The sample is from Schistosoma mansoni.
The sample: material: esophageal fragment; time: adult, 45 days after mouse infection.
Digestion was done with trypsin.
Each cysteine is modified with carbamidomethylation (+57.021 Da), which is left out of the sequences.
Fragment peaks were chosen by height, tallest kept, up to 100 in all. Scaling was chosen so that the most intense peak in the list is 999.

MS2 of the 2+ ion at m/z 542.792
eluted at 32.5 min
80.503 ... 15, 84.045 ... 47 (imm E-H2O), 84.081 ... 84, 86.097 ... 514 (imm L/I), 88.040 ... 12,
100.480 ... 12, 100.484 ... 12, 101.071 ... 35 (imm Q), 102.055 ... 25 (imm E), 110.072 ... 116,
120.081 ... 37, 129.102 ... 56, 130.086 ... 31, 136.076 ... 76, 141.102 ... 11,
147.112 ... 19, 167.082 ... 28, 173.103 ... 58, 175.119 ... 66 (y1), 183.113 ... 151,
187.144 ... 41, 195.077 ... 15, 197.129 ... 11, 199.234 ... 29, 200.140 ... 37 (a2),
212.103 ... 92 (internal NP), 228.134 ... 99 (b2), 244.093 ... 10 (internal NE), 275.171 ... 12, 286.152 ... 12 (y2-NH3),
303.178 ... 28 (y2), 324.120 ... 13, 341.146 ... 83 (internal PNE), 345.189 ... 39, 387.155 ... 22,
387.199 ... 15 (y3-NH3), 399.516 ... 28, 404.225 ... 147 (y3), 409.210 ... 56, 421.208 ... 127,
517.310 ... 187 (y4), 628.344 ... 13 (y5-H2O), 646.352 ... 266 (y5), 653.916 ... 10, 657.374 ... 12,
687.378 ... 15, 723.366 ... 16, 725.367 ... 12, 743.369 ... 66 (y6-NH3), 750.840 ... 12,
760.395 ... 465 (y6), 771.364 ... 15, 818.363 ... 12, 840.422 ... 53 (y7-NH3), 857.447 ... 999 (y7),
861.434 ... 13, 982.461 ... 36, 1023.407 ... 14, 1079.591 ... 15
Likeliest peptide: LNPNELTQR [99%]
Formula: C45H77N15O16
Share of listed intensity explained: 72%
Bond coverage: 7 of 8
Residues the ladder does not order: L1-N2